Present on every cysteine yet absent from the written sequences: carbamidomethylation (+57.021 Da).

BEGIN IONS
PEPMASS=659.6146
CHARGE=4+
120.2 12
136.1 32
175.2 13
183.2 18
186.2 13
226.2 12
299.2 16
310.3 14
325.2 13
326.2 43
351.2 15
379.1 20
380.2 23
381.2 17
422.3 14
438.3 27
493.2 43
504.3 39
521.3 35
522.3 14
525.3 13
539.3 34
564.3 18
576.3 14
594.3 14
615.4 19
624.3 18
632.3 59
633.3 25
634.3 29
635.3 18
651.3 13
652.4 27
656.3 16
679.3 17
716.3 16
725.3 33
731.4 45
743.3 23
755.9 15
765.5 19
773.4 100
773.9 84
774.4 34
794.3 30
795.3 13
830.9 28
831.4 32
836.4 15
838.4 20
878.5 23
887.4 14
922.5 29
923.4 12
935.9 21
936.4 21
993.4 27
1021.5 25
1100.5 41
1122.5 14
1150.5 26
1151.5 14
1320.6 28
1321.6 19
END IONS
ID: PVIQTLLPLDPQGLEVKDDEIFR 99%
Molecular formula: C120H195N29O37; Theoretical neutral mass: 2634.4269 Da; Intensity explained: 49%; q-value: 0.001; Neutral mass: 2634.429 Da
Ions assigned: y1 at 175.2; y4 at 564.3; y5 at 679.3; y6 at 794.3; y7 at 922.5; y8 at 1021.5; y9 at 1150.5; y10^2 at 632.3; y11 at 1320.6; y12^2 at 725.3; y13^2 at 773.4; y14^2 at 831.4; y15^2 at 887.4; y16^2 at 936.4; b3 at 310.3; b4 at 438.3; b5 at 539.3; b6 at 652.4; b7 at 765.5; b11^2 at 594.3; b14^2 at 743.3; y15-H2O^2 at 878.5; b5-H2O at 521.3; b6-H2O at 634.3; y16^3 or a6 at 624.3; Imm-F at 120.2; y6+i at 795.3; y7+i at 923.4; y9+i at 1151.5; y11+i at 1321.6

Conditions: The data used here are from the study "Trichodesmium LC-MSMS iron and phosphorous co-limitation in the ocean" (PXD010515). The sample was prepared from Trichodesmium erythraeum IMS101. Trichodesmium erythraeum IMS101 was grown under replete, iron-limited, phosphorus-limited and Fe/P co-limited conditions. Cell lines had been selected under 380 or 750 ppm CO2 for about 7 years. The study compares label-free proteomes across nutrient and CO2 treatments with three biological replicates each. Recorded for this sample: strain: IMS101. The peptides come from proteins digested with trypsin. The peptides were measured on Orbitrap Fusion. Low-resolution MS/MS; allow 0.5 m/z on fragment masses.